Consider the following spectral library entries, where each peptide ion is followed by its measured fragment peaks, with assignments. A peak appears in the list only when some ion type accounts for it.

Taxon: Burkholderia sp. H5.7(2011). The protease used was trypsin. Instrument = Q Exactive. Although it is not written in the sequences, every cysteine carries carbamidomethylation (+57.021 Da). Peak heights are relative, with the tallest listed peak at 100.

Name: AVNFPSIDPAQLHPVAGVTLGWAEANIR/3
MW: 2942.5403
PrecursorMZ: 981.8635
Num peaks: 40
214.119 5 internal-VN
234.125 27 internal-NF-CO
262.119 7 internal-NF
268.166 3 internal-PVA
285.156 97 b3
297.157 3 internal-PAQ
404.229 20 a4
410.241 5 internal-PAQL
413.203 14 internal-PSID
432.224 18 b4
473.283 7 y4
547.301 10 internal-PAQLH
602.325 2 y5
673.369 9 y6
777.419 3 y15 2+
836.937 2 y16-H2O 2+
837.440 3 y16-NH3 2+
845.953 3 y16 2+
859.438 8 y7
916.466 17 y8
1029.545 3 y9
1050.574 75 y20 2+
1108.092 16 y21 2+
1130.609 12 y10
1164.615 6 y22 2+
1199.627 5 y23-NH3 2+
1208.157 15 y23 2+
1227.647 3 b24-NH3 2+
1247.667 4 y24-H2O 2+
1248.158 7 y24-NH3 2+
1256.661 100 y24 2+
1286.693 12 y12
1330.188 5 y25 2+
1357.732 8 y13
1387.210 2 y26 2+
1387.712 6 y26 2+ 13C
1456.783 2 y14
1553.848 56 y15
1690.908 16 y16
1803.953 3 y17
Chance of being right: 99%

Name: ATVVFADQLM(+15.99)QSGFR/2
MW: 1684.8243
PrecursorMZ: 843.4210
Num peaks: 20
120.081 10 immonium F
155.082 6 b2-H2O
173.092 7 b2
175.118 20 y1
254.149 100 b3-H2O
272.161 29 b3
343.235 6 a4
371.229 12 b4
379.212 7 y3
466.238 9 y4
594.297 9 y5
741.337 23 y6
790.422 7 y7-CH4SO
854.413 10 y7
982.487 11 y8
1033.497 25 y9-CH4SO
1097.501 36 y9
1168.537 44 y10
1251.612 42 y11-CH4SO
1315.606 48 y11
Chance of being right: 99%